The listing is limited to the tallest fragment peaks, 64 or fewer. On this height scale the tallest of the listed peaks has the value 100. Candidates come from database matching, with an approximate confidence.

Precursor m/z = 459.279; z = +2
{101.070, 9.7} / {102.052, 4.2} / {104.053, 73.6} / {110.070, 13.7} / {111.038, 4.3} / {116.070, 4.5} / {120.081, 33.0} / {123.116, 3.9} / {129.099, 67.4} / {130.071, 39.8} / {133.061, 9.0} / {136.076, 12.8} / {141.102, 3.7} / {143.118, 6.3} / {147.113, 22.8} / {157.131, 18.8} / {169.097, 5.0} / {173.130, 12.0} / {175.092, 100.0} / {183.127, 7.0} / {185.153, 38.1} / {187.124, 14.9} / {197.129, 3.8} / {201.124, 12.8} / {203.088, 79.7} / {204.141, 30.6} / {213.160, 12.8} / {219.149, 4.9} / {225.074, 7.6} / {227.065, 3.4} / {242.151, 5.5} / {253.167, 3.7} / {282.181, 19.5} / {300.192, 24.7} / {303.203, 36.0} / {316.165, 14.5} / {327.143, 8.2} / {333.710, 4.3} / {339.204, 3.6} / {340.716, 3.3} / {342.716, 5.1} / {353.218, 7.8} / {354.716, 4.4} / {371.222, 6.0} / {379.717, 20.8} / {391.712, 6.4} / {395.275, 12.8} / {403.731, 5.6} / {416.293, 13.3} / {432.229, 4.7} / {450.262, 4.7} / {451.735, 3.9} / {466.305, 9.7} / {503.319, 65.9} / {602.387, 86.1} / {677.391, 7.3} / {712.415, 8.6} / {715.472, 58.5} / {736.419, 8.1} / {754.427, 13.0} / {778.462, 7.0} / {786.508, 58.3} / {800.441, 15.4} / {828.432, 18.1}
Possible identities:
* MAIVSLVGK: 0.99
PTMs: none
Elemental formula: C41H76N10O11S
Share of listed intensity explained: 48%
Cleavages seen: 6 of 8
Measured neutral mass: 916.543 Da
Order not shown by the fragments: S5-L6, V7-G8
Fragment assignments:
  104.053 M immonium
  147.113 y1
  173.130 int. SL-28
  175.092 a2
  201.124 int. SL
  213.160 int. IV
  282.181 int. IVS-18
  300.192 int. IVS
  303.203 y3
  316.165 b3
  503.319 y5
  602.387 y6
  715.472 y7
  786.508 y8

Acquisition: The protease here was trypsin.